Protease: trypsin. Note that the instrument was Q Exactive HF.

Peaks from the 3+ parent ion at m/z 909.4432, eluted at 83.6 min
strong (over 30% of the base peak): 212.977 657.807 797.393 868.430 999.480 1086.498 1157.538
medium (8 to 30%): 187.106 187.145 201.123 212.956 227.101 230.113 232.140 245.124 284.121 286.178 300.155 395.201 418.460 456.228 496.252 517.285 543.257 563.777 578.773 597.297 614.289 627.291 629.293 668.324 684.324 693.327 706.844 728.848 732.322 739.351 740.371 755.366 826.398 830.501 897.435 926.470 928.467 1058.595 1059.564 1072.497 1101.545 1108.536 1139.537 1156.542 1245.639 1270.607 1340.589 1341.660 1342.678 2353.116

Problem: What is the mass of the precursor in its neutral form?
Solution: 2725.308 Da, obtained as 3 × (m/z − 1.00728).

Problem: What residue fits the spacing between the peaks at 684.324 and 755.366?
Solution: Gap 71.042: alanine (A), residue mass 71.037.

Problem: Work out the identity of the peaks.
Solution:
y2	232.140
y3	395.201
y4	496.252
y5	627.291
y6	740.371
y7	797.393
y8	868.430
y9	999.480
y10	1086.498
y11	1157.538
y12	1270.607
y13	1341.660
y14++	706.844
b3	230.113
b9	684.324
b10	755.366
b11	826.398
b12	897.435
y11-H2O	1139.537
b15-H2O	1108.536
internal SV	187.106

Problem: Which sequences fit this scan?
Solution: SAAPGGGSVAAASAAMGAALASMAGLMTYGR, probability 99%

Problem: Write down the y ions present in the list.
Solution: y2, y3, y4, y5, y6, y7, y8, y9, y10, y11, y12, y13 and y14.